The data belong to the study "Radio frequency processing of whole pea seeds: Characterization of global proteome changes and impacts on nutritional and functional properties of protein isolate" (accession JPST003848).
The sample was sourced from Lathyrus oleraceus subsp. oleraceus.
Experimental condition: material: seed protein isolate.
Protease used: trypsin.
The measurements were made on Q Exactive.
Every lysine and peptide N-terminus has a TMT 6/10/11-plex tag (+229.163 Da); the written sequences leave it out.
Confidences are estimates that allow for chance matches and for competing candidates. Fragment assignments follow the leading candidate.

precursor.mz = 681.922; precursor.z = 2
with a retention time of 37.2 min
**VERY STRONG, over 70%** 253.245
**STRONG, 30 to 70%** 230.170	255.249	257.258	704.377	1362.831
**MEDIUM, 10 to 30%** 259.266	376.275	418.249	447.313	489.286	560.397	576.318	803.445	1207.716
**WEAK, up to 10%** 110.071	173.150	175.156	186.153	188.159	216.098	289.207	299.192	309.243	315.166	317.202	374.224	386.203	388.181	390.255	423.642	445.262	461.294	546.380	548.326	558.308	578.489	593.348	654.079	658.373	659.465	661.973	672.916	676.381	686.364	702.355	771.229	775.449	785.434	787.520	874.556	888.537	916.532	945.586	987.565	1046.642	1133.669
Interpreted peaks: y1 +K = 376.28, y2 +A = 447.31, y3 +I = 560.40, y4 +V = 659.47, y5 +Q = 787.52, y6 +S = 874.56, y7 +A = 945.59, y8 +T = 1046.64, b1 +S = 317.20, b2 +T = 418.25, b3 +A = 489.29, b4 +S = 576.32, b5 +Q = 704.38, b6 +V = 803.45, b7 +I = 916.53, b8 +A = 987.57, b4-H2O = 558.31, b5-H2O = 686.36, b6-H2O = 785.43, a1 = 289.21, a2 = 390.26, a3 = 461.29, a4 = 548.33, a5 = 676.38, a6 = 775.45, a7 = 888.54, prec-H2O^2 = 672.92, prec = 1362.83, internal-SQV = 315.17, internal-ASQV = 386.20, internal-TASQ = 388.18, intact tag = 230.17
Call: STASQVIAK
Assignment confidence: high
Other candidates: none
Modifications: only the fixed ones; Molecular formula: C54[13C]8H109N13[15N]2O18; Calculated mass: 1361.8284 Da; Matched intensity: 54%; Bonds covered: 8 of 8; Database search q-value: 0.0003; Protein: Importin subunit beta-1 (KIW84_070679, A0A9D4ZUS0)